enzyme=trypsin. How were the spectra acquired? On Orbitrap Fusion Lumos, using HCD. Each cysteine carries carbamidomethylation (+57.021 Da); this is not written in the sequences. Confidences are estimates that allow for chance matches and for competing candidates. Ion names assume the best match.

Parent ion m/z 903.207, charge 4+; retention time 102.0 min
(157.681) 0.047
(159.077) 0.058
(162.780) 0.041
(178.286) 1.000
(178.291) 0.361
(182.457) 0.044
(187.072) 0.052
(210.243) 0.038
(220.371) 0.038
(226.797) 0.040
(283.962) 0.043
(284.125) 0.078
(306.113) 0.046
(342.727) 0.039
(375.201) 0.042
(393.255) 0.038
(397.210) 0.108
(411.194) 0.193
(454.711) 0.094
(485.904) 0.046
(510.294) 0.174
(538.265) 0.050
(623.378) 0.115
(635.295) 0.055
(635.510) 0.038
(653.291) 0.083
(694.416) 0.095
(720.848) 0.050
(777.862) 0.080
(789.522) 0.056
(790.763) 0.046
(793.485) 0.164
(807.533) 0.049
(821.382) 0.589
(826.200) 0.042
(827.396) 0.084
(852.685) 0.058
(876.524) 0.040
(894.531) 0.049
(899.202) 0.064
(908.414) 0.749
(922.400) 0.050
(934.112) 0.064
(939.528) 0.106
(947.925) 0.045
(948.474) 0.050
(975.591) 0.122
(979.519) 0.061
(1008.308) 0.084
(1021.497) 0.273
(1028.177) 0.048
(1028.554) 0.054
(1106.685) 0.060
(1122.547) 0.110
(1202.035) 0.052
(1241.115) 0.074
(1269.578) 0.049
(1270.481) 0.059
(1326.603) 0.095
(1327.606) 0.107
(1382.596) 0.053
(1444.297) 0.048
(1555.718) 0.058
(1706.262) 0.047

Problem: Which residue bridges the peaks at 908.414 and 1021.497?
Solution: The spacing of 113.083 matches leucine or isoleucine (L/I), whose residue mass is 113.084.

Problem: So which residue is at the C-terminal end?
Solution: The residue is arginine (R).

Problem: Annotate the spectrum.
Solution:
  375.201 y3 +AER
  538.265 y4 +Y
  653.291 y5 +D
  821.382 y7 +PA
  411.194 y7++
  908.414 y8 +S
  454.711 y8++
  1021.497 y9 +L
  1122.547 y10 +T
  1269.578 y11 +M[Oxidation]
  635.295 y11++
  1326.603 y12 +G
  777.862 y14++ +DL
  827.396 y15++ +V
  1202.035 y22++
  187.072 b2 +DA
  284.125 b3 +P
  397.210 b4 +L
  510.294 b5 +L
  623.378 b6 +I
  694.416 b7 +A
  793.485 b8 +V
  894.531 b9 +T
  1106.685 b11 +VL
  876.524 b9-H2O
  975.591 b10-H2O
  159.077 a2
  306.113 int GM[Oxidation]T
  1327.606 y12 M+1

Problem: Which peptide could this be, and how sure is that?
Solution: DAPLLIAVTVLTSM[Oxidation]EASDLVDLGM[Oxidation]TLSPADYAER, confident, 99%

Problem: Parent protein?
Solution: Orotidine 5'-phosphate decarboxylase (pyrF, P08244), residues 120 to 153.

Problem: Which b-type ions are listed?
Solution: b2, b3, b4, b5, b6, b7, b8, b9 and b11.

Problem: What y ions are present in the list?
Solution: y3, y4, y5, y7, y8, y9, y10, y11, y12, y14, y15 and y22.

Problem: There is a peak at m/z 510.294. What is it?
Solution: m/z 510.294: b5, the first 5 residues (DAPLL), charge 1+.